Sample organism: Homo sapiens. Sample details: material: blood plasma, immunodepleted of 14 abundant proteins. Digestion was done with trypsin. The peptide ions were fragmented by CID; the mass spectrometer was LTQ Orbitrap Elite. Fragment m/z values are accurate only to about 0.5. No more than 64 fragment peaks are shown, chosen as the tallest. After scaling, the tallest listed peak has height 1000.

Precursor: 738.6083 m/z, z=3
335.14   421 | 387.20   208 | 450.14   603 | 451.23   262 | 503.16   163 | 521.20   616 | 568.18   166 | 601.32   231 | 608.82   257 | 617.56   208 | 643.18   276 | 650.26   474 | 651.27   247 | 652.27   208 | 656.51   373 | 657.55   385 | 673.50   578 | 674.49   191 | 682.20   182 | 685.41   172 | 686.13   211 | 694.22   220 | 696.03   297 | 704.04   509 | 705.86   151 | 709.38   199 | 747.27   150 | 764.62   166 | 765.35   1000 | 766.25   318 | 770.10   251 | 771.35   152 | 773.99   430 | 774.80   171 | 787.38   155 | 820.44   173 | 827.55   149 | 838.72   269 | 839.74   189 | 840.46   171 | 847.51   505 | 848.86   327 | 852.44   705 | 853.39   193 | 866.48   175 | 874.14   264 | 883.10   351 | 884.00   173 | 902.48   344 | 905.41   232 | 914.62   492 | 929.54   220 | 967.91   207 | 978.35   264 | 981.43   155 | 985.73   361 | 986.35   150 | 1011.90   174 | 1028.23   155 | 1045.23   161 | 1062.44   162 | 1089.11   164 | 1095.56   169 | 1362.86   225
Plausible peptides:
1. LLC[Carbamidomethyl]NGDNDC[Carbamidomethyl]GDQSDEAN[Deamidated]C[Carbamidomethyl]R | firm, 99%
Monoisotopic mass: 2212.8056 Da
Bonds covered: 12 of 18
Observed mass: 2212.803 Da
Annotation: y2 +C[Carbamidomethyl]R (335.14), y3 +N[Deamidated] (450.14), y4 +A (521.20), y5 +E (650.26), y6 +D (765.35), y7 +S (852.44), y9 +DQ (1095.56), y13++ (771.35), y16++ +NGD (914.62), b3 +LLC[Carbamidomethyl] (387.20), b6 +NGD (673.50), b7 +N (787.38), b8 +D (902.48), b9 +C[Carbamidomethyl] (1062.44), b12++ +GDQ (682.20), b15++ +SDE (847.51), b16++ +A (883.10), y4-H2O (503.16), y6-H2O (747.27), b11-H2O++ (608.82), b14-H2O++ (773.99), y5 isotope (651.27), b6 isotope (674.49), y6 isotope (766.25), y7 isotope (853.39)